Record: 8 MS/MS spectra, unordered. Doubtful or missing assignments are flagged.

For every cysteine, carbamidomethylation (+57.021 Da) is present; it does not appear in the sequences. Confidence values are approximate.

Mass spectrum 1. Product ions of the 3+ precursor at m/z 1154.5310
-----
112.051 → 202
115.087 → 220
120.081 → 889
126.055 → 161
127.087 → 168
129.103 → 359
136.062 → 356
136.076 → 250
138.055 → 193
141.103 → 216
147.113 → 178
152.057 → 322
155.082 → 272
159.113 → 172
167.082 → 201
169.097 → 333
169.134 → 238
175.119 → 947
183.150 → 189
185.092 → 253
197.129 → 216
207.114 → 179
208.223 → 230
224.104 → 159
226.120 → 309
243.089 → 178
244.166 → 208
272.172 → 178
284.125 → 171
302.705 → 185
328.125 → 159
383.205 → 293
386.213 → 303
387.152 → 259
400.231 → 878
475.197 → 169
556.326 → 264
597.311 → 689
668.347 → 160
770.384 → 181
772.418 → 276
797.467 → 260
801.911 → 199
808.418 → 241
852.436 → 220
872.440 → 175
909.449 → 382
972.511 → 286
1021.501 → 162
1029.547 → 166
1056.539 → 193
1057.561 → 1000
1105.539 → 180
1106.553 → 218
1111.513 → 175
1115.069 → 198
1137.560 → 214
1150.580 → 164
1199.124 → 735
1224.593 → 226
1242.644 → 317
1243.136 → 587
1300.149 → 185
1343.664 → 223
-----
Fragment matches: {"120.081": "immonium F", "127.087": "GP-CO internal", "136.076": "immonium Y", "141.103": "PA-CO internal", "155.082": "GP internal", "167.082": "PS-H2O internal", "169.097": "PA internal", "169.134": "VP-CO internal", "175.119": "y1", "185.092": "PS internal", "197.129": "VP internal", "207.114": "a2", "226.120": "PQ internal", "284.125": "PAD internal", "383.205": "y3-NH3", "387.152": "PSSD internal", "400.231": "y3", "475.197": "b6-H2O", "556.326": "y5", "797.467": "y8", "808.418": "y16-H3PO4²⁺", "872.440": "y17-H3PO4²⁺", "972.511": "y19-H3PO4²⁺", "1021.501": "y19²⁺", "1029.547": "y10-H3PO4", "1057.561": "y21-H3PO4²⁺", "1106.553": "y21²⁺", "1115.069": "y22-H3PO4²⁺", "1150.580": "y23-H3PO4²⁺", "1199.124": "y24-H3PO4²⁺", "1242.644": "y25-H3PO4²⁺", "1243.136": "y25-H3PO4²⁺ M+1", "1300.149": "y26-H3PO4²⁺", "1343.664": "y27-H3PO4²⁺"}
Shortlist:
* FSGGSGPSSDSPADGLSLQSTAGNRYS[+79.9663]AGLGVPQR as its M+1 isotope [0.70]
* FSGGSGPSSDSPADGLSLQS[+79.9663]TAGNRYSAGLGVPQR as its M+1 isotope [0.10]
* FSGGSGPSSDSPADGLSLQST[+79.9663]AGNRYSAGLGVPQR as its M+1 isotope [0.05]
Same sequence; the site is what is uncertain.

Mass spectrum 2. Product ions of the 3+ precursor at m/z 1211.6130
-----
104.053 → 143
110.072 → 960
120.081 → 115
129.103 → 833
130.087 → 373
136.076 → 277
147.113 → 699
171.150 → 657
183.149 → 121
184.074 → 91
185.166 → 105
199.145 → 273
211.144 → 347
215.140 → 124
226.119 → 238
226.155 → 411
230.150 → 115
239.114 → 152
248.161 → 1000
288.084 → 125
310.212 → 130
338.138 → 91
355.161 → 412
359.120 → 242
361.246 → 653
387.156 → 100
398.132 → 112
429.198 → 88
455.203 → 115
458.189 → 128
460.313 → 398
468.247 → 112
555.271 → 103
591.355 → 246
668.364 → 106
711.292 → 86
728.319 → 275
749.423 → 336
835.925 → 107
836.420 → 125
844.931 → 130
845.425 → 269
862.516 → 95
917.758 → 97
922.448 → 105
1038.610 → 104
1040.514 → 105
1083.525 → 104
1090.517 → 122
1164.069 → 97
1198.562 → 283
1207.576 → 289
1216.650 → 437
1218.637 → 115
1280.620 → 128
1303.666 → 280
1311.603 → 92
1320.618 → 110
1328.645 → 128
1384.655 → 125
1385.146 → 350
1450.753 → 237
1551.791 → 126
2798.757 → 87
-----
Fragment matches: {"104.053": "immonium M", "110.072": "immonium H", "120.081": "immonium F", "129.103": "y1-H2O", "130.087": "y1-NH3", "136.076": "immonium Y", "147.113": "y1", "171.150": "a2", "199.145": "b2", "215.140": "LT internal", "226.119": "PQ internal", "226.155": "PK internal", "230.150": "y2-H2O", "239.114": "HT internal", "248.161": "y2", "288.084": "DDG internal", "355.161": "PQE internal", "359.120": "DDGA internal", "361.246": "y3", "429.198": "b4", "460.313": "y4", "468.247": "PQEI internal", "591.355": "y5", "668.364": "PKVEVD internal", "711.292": "b8-NH3", "728.319": "b8", "749.423": "y7", "835.925": "y15-H2O²⁺", "836.420": "b16²⁺", "844.931": "y15²⁺", "845.425": "y15²⁺ M+1", "862.516": "y8", "1090.517": "b21²⁺", "1164.069": "b22²⁺", "1198.562": "b23-H2O²⁺", "1207.576": "b23²⁺", "1216.650": "y11", "1280.620": "y23-H2O²⁺", "1311.603": "b25-NH3²⁺", "1384.655": "b26²⁺", "1385.146": "b26²⁺ M+1", "1450.753": "y13", "1551.791": "y14"}
Shortlist:
* VVDDGAGNPKVEVDYLNGVHTFSPQEISAMVLTK as its M+3 isotope [0.90]
Formula: C160H253N41O53S; Bonds covered: 16 of 33; Order taken from the database: G5-N8, P9-L16, N17-V19, P24-E26, S28-A29

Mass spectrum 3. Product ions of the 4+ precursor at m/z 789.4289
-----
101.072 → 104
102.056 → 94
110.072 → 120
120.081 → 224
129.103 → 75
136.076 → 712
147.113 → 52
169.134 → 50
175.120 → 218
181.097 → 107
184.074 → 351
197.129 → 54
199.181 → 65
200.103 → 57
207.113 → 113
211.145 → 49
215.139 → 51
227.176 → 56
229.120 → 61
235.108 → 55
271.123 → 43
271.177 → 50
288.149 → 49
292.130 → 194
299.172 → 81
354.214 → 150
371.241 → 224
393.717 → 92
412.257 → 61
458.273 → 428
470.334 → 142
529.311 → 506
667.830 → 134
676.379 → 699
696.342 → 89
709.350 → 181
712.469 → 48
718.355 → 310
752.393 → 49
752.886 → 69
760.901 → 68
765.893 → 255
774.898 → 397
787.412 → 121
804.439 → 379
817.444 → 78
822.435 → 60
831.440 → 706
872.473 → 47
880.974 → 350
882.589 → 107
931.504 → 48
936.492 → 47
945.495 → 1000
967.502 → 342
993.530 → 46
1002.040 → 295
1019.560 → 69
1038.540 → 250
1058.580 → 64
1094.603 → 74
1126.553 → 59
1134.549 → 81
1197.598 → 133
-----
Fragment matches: {"101.072": "immonium Q", "102.056": "immonium E", "110.072": "immonium H", "120.081": "immonium F", "136.076": "immonium Y", "169.134": "PV-CO internal", "175.120": "y1", "197.129": "PV internal", "199.181": "LL-CO internal", "207.113": "AY-CO internal", "215.139": "TL internal", "227.176": "LL internal", "229.120": "VE internal", "235.108": "AY internal", "271.123": "b2-NH3", "288.149": "b2", "292.130": "YQ internal", "354.214": "y3-NH3", "371.241": "y3", "393.717": "y7-H2O²⁺", "458.273": "y4", "529.311": "y5", "667.830": "b11²⁺", "676.379": "y6", "709.350": "b12-H2O²⁺", "718.355": "b12²⁺", "765.893": "b13-H2O²⁺", "774.898": "b13²⁺", "787.412": "y7-NH3", "804.439": "y7", "822.435": "b14-H2O²⁺", "831.440": "b14²⁺", "880.974": "b15²⁺", "936.492": "b16-H2O²⁺", "945.495": "b16²⁺", "967.502": "y8", "993.530": "b17-NH3²⁺", "1002.040": "b17²⁺", "1038.540": "y9", "1058.580": "b18²⁺", "1126.553": "b9", "1197.598": "b10"}
Shortlist:
* MRPELEQELAHTLLVELLAYQFASPVR as its M+1 isotope [0.99]
Formula: C143H229N37O41S; Bonds covered: 18 of 26; Order taken from the database: M1-R2, P3-L9, P25-V26

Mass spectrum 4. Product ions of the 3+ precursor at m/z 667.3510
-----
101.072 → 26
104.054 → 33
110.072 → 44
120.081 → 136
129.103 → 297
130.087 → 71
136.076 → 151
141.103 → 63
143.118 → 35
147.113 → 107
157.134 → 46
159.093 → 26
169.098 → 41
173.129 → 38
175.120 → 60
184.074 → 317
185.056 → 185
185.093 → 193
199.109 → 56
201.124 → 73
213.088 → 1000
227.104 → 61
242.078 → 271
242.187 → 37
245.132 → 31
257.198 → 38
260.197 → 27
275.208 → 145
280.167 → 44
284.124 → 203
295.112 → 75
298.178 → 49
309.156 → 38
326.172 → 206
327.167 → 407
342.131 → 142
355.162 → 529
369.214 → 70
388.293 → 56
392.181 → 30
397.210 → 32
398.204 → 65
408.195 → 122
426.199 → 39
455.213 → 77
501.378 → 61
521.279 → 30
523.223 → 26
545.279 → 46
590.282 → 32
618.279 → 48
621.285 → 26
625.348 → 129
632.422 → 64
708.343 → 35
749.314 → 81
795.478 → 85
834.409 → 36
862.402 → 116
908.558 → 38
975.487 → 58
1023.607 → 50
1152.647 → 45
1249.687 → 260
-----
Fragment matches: {"104.054": "immonium M", "129.103": "y1-H2O", "130.087": "y1-NH3", "136.076": "immonium Y", "147.113": "y1", "185.056": "b2", "242.078": "b3", "257.198": "y2-H2O", "275.208": "y2", "284.124": "APD internal", "326.172": "PDL internal", "327.167": "a4", "342.131": "PED internal", "355.162": "b4", "388.293": "y3", "392.181": "DLY internal", "397.210": "LAPD internal", "398.204": "a5", "408.195": "LYM internal", "426.199": "b5", "455.213": "DLPE internal", "501.378": "y4", "521.279": "LYML internal", "523.223": "DLYM internal", "618.279": "PEDLY internal", "625.348": "y10²⁺", "632.422": "y5", "749.314": "PEDLYM internal", "795.478": "y6", "908.558": "y7", "1249.687": "y10"}
Shortlist:
* SN[-17.0265]GLAPDLPEDLYMLIKK [0.75]

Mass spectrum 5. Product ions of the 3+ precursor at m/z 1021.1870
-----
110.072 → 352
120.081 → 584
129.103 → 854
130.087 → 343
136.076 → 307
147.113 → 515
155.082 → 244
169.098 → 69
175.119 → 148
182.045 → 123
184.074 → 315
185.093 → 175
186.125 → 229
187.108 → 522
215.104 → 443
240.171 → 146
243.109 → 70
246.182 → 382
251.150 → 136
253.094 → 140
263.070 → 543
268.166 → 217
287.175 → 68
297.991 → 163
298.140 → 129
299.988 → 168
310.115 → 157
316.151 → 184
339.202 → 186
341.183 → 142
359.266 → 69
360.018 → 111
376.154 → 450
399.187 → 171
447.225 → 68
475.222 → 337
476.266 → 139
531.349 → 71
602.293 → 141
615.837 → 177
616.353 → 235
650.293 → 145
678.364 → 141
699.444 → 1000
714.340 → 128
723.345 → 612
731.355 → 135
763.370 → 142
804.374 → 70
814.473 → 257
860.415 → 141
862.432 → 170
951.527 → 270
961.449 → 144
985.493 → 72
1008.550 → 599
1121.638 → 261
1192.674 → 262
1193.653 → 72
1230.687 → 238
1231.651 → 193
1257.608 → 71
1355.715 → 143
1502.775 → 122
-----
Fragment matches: {"110.072": "immonium H", "120.081": "immonium F", "129.103": "y1-H2O", "130.087": "y1-NH3", "136.076": "immonium Y", "147.113": "y1", "169.098": "PA internal", "186.125": "GK internal", "187.108": "a2", "215.104": "b2", "243.109": "ANG internal", "246.182": "y2", "253.094": "HD internal", "298.140": "b3-H2O", "310.115": "GHD internal", "316.151": "b3", "341.183": "PATA internal", "359.266": "y3", "399.187": "b4-H2O", "476.266": "y9²⁺", "531.349": "y5", "602.293": "b11²⁺", "678.364": "y13²⁺", "699.444": "y7", "714.340": "b7-NH3", "723.345": "b14²⁺", "731.355": "b7", "814.473": "y8", "860.415": "b8", "951.527": "y9", "961.449": "b9", "985.493": "y19-NH3²⁺", "1008.550": "y10", "1121.638": "y11", "1192.674": "y12", "1257.608": "b12-NH3", "1355.715": "y13", "1502.775": "y14"}
Shortlist:
* DVTTGKEETLEANGLFYAIGHDPATALVK as its M+1 isotope [0.80]
* DVTTGKEETLEAN[+0.9840]GLFYAIGHDPATALVK [0.15]
The extra dalton could be deamidation or an isotope peak.

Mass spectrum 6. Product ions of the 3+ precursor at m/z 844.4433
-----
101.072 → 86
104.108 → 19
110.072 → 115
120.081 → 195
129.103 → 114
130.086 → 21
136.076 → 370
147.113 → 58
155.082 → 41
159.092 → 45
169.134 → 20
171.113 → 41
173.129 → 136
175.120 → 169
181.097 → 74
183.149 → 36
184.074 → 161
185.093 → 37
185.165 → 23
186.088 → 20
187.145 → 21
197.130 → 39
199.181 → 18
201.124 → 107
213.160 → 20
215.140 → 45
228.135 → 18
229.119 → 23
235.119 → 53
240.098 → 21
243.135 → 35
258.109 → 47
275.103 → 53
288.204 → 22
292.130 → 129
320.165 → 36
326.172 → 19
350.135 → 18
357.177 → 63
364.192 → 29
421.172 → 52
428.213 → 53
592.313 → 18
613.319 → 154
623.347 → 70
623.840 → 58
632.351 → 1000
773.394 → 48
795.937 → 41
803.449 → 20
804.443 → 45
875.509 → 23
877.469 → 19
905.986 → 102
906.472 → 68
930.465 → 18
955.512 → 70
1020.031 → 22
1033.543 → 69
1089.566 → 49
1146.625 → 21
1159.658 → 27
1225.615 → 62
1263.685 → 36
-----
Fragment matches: {"101.072": "immonium Q", "110.072": "immonium H", "136.076": "immonium Y", "171.113": "AV internal", "173.129": "a2", "175.120": "y1", "185.165": "VL-CO internal", "201.124": "b2", "213.160": "VL internal", "228.135": "AVG internal", "229.119": "EV internal", "235.119": "PH internal", "240.098": "QE-H2O internal", "258.109": "QE internal", "292.130": "YQ internal", "326.172": "LDP internal", "357.177": "QEV internal", "364.192": "b3", "421.172": "YQE internal", "623.347": "y12-H2O²⁺", "623.840": "y12-NH3²⁺", "632.351": "y12²⁺", "795.937": "y15²⁺", "877.469": "y16²⁺", "905.986": "y17²⁺", "955.512": "y18²⁺", "1020.031": "y19²⁺", "1263.685": "y12"}
Shortlist:
* SLYQEVGYVLDPHTAVGVEAARR as its M+1 isotope [0.90]
Formula: C112H176N32O35; Bonds covered: 9 of 22; Order taken from the database: S1-L2, V9-D11, P12-R22

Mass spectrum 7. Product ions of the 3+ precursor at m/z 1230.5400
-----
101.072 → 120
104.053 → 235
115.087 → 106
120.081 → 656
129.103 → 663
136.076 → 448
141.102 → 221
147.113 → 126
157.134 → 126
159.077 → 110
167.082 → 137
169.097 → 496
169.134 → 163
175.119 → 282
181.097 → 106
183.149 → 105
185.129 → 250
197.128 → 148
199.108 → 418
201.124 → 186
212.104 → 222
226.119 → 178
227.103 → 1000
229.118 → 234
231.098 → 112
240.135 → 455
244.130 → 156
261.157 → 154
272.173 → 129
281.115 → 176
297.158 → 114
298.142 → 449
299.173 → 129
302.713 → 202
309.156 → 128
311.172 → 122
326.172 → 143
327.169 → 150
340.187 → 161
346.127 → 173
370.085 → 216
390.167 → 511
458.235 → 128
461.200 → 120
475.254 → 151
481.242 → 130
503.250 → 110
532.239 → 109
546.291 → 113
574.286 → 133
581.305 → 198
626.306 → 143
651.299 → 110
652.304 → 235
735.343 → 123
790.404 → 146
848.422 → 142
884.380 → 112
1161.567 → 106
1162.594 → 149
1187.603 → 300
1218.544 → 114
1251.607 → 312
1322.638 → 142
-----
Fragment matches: {"104.053": "immonium M", "120.081": "immonium F", "129.103": "y1-H2O", "136.076": "immonium Y", "147.113": "y1", "201.124": "a2", "229.118": "b2", "244.130": "y2-NH3", "261.157": "y2", "298.142": "y5²⁺", "340.187": "PEL internal", "390.167": "PEY internal", "481.242": "y4", "503.250": "PEYL internal", "574.286": "PEYLA internal", "626.306": "y11²⁺", "651.299": "b11-H2O²⁺", "652.304": "y6", "735.343": "y7-CH4SO", "848.422": "y8-CH4SO", "1187.603": "y11-CH4SO", "1218.544": "b10", "1251.607": "y11", "1322.638": "y12"}
Shortlist:
* LDMKDEDRTNTFCGT[+79.9663]PEYLAPELLM[+15.9949]GNGYNK as its M+1 isotope [0.40]
* LDMKDEDRTNT[+79.9663]FCGTPEYLAPELLM[+15.9949]GNGYNK as its M+1 isotope [0.35]
* LDMKDEDRTNTFCGTPEY[+79.9663]LAPELLM[+15.9949]GNGYNK as its M+1 isotope [0.10]
Same sequence; the site is what is uncertain.

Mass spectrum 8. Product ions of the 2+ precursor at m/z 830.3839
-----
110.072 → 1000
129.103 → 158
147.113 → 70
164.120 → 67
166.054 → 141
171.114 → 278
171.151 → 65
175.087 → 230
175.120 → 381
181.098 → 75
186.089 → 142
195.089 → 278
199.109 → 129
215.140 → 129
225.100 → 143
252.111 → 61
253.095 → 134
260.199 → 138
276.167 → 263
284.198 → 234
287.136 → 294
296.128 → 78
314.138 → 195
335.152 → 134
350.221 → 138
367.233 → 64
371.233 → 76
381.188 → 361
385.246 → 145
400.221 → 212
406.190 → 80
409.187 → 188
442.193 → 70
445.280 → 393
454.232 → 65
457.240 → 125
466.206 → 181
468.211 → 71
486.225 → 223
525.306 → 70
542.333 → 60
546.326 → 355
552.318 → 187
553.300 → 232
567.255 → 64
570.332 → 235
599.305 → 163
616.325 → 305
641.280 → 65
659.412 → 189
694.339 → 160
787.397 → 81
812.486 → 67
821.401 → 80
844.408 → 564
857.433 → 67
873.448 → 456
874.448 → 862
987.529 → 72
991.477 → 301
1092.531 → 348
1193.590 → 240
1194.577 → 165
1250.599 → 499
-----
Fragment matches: {"110.072": "immonium H", "129.103": "a2", "175.120": "y1", "335.152": "y2", "381.188": "a4", "406.190": "y3", "409.187": "b4", "466.206": "b5", "567.255": "b6", "599.305": "y5-NH3", "616.325": "y5", "694.339": "y13²⁺", "787.397": "y7", "844.408": "y8", "991.477": "y9", "1092.531": "y10", "1193.590": "y11", "1250.599": "y12"}
Shortlist:
* VGDHGTTFGGNPLACR as its M+1 isotope [0.99]
Formula: C69H107N23O23S; Bonds covered: 11 of 15; Order taken from the database: V1-D3, G10-N11, P12-L13

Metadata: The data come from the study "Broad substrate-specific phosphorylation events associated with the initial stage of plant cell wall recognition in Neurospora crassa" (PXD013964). Species sampled: Neurospora crassa. Enzymatic digestion was performed using trypsin. Mass spectrometer used: Q Exactive.